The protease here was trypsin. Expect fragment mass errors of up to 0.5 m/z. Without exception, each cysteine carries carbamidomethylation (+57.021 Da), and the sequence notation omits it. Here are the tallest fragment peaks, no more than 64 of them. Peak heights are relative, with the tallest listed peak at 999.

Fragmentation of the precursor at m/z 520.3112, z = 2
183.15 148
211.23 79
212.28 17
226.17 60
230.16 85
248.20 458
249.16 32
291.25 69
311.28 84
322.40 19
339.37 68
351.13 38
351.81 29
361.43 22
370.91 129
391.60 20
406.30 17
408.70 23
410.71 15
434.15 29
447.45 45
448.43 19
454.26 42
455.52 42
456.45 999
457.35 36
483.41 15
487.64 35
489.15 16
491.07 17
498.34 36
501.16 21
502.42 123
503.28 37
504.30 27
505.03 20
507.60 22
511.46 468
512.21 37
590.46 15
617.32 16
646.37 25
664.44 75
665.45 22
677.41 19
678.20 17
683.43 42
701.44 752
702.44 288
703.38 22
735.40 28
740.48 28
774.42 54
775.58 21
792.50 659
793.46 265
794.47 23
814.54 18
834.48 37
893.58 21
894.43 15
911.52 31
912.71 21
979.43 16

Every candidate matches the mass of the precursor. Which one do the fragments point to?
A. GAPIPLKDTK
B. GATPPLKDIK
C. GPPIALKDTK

Choice A (GAPIPLKDTK).

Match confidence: very high
Peak assignments:
* 226.17 = b(3)
* 230.16 = y(2)-18
* 248.20 = y(2)
* 311.28 = a(4)
* 456.45 = y(8)(2+)
* 511.46 = parent-18(2+)
* 683.43 = y(6)-18
* 701.44 = y(6)
* 702.44 = y(6) 13C
* 774.42 = b(8)-18
* 792.50 = b(8)
* 793.46 = b(8) 13C
* 911.52 = y(8)
* 912.71 = y(8) 13C